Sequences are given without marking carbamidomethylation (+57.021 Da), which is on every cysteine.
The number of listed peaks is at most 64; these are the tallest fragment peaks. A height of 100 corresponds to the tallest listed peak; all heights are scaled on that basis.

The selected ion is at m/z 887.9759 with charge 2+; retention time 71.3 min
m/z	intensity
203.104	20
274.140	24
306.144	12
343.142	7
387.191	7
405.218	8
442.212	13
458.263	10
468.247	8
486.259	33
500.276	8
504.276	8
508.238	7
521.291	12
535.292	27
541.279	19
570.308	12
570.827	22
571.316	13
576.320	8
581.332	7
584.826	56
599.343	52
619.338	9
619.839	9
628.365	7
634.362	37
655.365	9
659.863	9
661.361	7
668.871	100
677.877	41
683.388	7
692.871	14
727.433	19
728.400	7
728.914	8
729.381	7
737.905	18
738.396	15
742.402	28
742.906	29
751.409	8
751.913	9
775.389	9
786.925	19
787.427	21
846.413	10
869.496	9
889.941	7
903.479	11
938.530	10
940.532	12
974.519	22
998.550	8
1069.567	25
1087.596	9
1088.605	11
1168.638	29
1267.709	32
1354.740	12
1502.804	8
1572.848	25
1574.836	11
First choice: VETGVLKPNMVVSFAPS, confident, 99%
Modifications: none
Elemental formula: C80H131N19O24S
Calculated monoisotopic mass: 1773.9335 Da
Error: +2.1 ppm
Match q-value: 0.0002
Measured neutral mass: 1773.937 Da
Specificity: one end was not made by the enzyme
Ion assignments: {"y2": 203.104, "y3": 274.140, "y5": 508.238, "b4": 387.191, "b5": 486.259, "b6": 599.343, "b7": 727.433, "b9": 938.530, "b10": 1069.567, "b10++": 535.292, "b11": 1168.638, "b11++": 584.826, "b12": 1267.709, "b12++": 634.362, "b13": 1354.740, "b13++": 677.877, "b14++": 751.409, "b15": 1572.848, "b15++": 786.925, "b5-H2O": 468.247, "b6-H2O": 581.332, "b11-NH3++": 576.320, "b13-H2O++": 668.871, "b14-H2O++": 742.402, "b14-NH3++": 742.906, "a5": 458.263, "internal SFA": 306.144, "internal PNM": 343.142, "internal PNMV": 442.212, "internal PNMVV": 541.279, "b14++ isotope": 751.913, "b15++ isotope": 787.427}

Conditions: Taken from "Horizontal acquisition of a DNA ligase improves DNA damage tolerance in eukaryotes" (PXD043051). This one is from Adineta vaga. Experimental condition: material: whole animal soluble protein extract. Protease: trypsin. Instrument of acquisition: timsTOF Pro.